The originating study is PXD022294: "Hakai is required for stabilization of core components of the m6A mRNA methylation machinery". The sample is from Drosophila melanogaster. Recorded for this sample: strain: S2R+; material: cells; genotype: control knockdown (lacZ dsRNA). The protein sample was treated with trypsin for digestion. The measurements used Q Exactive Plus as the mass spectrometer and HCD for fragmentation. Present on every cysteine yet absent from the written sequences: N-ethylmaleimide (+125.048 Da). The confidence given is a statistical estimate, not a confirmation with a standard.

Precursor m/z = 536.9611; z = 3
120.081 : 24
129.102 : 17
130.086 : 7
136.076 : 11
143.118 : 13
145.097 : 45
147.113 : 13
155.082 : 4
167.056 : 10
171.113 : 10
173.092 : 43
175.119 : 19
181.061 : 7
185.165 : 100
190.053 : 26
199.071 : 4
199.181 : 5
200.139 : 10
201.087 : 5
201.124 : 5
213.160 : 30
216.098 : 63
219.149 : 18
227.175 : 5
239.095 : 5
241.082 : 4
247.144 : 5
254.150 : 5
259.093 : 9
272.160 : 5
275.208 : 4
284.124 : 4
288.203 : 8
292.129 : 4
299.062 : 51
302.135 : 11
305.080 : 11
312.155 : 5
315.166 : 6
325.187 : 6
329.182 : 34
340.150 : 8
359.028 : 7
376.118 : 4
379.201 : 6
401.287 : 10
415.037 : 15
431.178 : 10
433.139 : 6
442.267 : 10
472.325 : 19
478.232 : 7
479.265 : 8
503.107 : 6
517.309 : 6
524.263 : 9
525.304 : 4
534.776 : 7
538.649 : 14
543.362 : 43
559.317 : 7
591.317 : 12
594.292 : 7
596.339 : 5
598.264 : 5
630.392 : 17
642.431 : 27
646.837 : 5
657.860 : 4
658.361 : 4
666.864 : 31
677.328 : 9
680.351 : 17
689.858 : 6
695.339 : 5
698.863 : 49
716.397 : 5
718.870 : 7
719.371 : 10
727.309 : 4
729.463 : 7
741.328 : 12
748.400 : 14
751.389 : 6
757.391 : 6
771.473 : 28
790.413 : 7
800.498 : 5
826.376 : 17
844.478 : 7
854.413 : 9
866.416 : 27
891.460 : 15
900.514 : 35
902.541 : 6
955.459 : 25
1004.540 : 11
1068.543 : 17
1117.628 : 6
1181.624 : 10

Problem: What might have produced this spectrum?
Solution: IVSQLLTLM(+15.99)DGM(+15.99)KK - confident

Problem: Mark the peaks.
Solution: y1-H2O 129.102, y1-NH3 130.086, y1 147.113, a2 185.165, b2 213.160, y2 275.208, int(VSQ) 315.166, int(SQL) 329.182, int(SQLL) 442.267, y8^2 478.232, y4 479.265, y9^2 534.776, y10-CH4SO^2 559.317, y10^2 591.317, y5 594.292, y11-NH3^2 646.837, y12-CH4SO^2 666.864, y6-CH4SO 677.328, y12-H2O^2 689.858, y12^2 698.863, y13-CH4SO^2 716.397, y6 741.328, y13^2 748.400, y7-CH4SO 790.413, y7 854.413, y8-CH4SO 891.460, y8 955.459, y9-CH4SO 1004.540, y9 1068.543, y10-CH4SO 1117.628, y10 1181.624
Likely interfering peptide: TAEEVAALIR (2+, m/z 536.80): b2 173.092, y1 175.119, y2 288.203, b3 302.135, y3 401.287, b4 431.178, y4 472.325, y5 543.362, y6 642.431, y7 771.473, y8 900.514